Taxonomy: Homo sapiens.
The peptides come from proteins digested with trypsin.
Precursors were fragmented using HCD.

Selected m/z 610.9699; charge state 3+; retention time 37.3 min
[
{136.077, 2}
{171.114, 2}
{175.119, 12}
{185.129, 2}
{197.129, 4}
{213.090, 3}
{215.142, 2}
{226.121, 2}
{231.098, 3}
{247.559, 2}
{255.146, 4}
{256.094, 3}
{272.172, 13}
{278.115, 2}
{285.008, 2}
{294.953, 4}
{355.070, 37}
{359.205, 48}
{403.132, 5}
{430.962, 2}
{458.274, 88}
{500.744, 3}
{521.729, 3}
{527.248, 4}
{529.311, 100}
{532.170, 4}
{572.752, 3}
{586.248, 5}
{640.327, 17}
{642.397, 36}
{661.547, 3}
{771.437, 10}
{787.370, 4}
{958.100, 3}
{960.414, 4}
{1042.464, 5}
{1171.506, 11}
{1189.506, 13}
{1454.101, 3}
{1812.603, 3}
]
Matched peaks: y(1) +R (175.119) | y(2) +P (272.172) | y(3) +S (359.205) | y(4) +V (458.274) | y(5) +A (529.311) | y(6) +I (642.397) | y(7) +E (771.437) | b(5) (527.248) | b(6) +I (640.327) | b(7) +M(+15.99) (787.370) | b(11) (1189.506) | y(2)-NH3 (255.146) | b(10)-H2O (1042.464) | b(11)-H2O (1171.506) | a(2) (171.114) | internal AI (185.129) | internal TE-H2O (213.090) | internal PQ (226.121) | internal TE (231.098)
Hits: {"TPQEAIM(+15.99)DGTEIAVSPR": 0.99}
Elemental formula: C76H127N21O29S
Share of listed intensity explained: 79%
Bond coverage: 10 of 16
Organism: Homo sapiens
Precursor neutral mass: 1829.888 Da
Order not fixed by the main ion series: T1-A5, D8-T10